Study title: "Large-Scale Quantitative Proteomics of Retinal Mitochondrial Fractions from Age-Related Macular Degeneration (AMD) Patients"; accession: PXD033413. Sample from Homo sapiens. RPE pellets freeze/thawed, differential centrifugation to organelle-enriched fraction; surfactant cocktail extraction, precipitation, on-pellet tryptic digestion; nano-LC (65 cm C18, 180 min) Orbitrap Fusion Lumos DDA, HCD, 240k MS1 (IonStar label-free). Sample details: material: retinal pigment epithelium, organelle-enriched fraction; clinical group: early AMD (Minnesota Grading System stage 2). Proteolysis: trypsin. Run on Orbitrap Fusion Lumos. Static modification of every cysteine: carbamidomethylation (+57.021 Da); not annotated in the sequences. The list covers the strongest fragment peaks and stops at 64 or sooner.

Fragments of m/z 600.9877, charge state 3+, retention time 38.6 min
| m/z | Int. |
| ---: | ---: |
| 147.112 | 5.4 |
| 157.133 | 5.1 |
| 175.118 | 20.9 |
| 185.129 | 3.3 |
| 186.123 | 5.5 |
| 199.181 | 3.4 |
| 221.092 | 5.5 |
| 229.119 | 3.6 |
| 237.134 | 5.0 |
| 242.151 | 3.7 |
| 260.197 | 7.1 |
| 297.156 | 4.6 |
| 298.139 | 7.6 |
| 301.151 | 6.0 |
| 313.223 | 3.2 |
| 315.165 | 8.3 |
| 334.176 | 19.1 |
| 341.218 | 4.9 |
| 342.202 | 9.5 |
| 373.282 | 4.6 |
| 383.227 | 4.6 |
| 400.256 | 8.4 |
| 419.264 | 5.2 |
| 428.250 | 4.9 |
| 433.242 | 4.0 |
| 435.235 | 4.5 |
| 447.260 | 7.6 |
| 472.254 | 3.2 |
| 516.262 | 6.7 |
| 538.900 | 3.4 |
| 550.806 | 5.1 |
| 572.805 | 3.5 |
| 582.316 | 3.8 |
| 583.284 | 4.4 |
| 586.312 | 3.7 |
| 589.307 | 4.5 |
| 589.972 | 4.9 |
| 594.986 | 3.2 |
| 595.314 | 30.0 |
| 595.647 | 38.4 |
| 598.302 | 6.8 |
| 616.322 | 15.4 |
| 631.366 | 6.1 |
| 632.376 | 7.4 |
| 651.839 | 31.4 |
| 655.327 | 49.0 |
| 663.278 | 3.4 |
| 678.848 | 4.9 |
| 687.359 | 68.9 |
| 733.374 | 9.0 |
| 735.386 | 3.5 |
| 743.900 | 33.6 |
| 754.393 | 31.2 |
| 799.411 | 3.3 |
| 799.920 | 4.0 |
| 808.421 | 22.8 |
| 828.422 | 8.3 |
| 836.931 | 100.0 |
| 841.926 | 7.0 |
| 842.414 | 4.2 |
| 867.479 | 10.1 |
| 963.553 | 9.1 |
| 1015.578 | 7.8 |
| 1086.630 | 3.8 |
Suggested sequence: KGEIAASIATHMRPYR
Match confidence: confident
Runners-up: none
Calculated monoisotopic mass: 1799.9465 Da
Precursor error: -2.9 ppm
Explained intensity: 61%
Bond coverage: 10 of 15
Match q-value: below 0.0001
Protein match: Protein SCO1 homolog, mitochondrial (SCO1, O75880)
Peak identities:
836.931,y15^2
687.359,y12^2
595.647,precursor-17^3 iso1
743.900,y13^2
651.839,y11^2
595.314,precursor-17^3
808.421,y14^2
175.118,y1
616.322,y10^2
400.256,a4
315.165,b3
828.422,y15-17^2
298.139,b3-17
516.262,y8^2
186.123,b2
157.133,internal IA-28
428.250,b4
678.848,y12-17^2
297.156,b3-18
435.235,y3
842.414,y6-17
799.920,y14-18^2 iso1
735.386,y13-17^2
572.805,y9^2
185.129,internal IA
799.411,y14-18^2
594.986,precursor-18^3